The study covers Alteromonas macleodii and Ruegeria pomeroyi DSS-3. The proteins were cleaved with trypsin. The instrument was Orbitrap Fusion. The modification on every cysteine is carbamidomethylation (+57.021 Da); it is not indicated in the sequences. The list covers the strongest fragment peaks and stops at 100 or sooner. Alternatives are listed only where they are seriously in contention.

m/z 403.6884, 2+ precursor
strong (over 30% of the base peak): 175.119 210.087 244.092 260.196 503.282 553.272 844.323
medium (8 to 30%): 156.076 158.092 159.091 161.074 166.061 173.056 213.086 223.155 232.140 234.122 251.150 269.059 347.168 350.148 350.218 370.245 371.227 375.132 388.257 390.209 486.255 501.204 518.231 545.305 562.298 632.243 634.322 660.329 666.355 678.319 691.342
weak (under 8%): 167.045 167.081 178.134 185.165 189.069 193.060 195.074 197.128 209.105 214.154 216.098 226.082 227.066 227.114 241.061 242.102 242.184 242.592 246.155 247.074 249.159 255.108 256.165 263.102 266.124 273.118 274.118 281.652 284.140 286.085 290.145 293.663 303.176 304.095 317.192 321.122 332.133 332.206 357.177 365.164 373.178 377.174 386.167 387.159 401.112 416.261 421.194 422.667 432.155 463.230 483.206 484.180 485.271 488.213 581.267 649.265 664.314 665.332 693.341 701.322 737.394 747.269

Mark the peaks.
503.28 is y4 | 260.20 is y2 | 634.32 is y5 | 371.23 is y3-NH3 | 375.13 is internal MDQ | 173.06 is b2 | 691.34 is y6 | 370.25 is y3-H2O | 388.26 is y3 | 486.26 is y4-NH3 | 357.18 is internal DQI | 304.10 is b3 | 485.27 is y4-H2O | 401.11 is b4-H2O | 242.18 is y2-H2O | 286.09 is b3-H2O | 432.16 is internal GMDQ

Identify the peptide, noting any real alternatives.
DGMDQIK (prob. 99%)
Another precursor seems to contribute: VLHPDMNGGDR (3+), giving 175.12 is y1 | 290.15 is y2 | 347.17 is y3 | 350.22 is b3 | 518.23 is y5 | 562.30 is b5 | 693.34 is b6